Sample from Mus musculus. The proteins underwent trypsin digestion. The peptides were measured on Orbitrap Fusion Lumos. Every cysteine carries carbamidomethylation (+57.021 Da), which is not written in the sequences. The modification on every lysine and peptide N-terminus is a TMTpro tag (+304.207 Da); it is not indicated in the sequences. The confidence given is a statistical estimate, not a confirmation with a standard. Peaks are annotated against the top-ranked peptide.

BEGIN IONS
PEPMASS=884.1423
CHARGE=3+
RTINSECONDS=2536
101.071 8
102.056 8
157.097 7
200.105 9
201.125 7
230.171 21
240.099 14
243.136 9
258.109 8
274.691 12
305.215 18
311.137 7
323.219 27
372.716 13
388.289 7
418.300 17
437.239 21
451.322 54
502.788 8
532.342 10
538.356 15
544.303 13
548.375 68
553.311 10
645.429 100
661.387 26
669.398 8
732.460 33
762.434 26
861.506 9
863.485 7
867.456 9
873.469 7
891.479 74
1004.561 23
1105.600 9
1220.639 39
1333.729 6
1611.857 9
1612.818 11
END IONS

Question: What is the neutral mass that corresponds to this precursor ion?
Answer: Neutral mass = 3 × (m/z − 1.00728) = 2649.405 Da.

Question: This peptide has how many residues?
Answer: 18 amino acid residues.

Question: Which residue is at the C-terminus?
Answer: Lysine, i.e. K.

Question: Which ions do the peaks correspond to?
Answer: 451.322: y1 +K, 548.375: y2 +P, 274.691: y2^2, 645.429: y3 +P, 323.219: y3^2, 732.460: y4 +S, 861.506: y5 +E, 418.300: b1 +L, 532.342: b2 +N, 661.387: b3 +E, 762.434: b4 +T, 891.479: b5 +E, 1004.561: b6 +L, 1220.639: b8 +TD, 1333.729: b9 +L, 873.469: b5-H2O, 863.485: a5, 200.105: internal AQ, 240.099: internal QE-H2O, 243.136: internal EL, 258.109: internal QE, 101.071: immonium Q, 102.056: immonium E, 305.215: whole tag

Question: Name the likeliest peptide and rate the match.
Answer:
  LNETELTDLEAQQESPPK 99%

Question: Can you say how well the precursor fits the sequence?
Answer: Computed m/z 884.1404, giving +2.1 ppm error.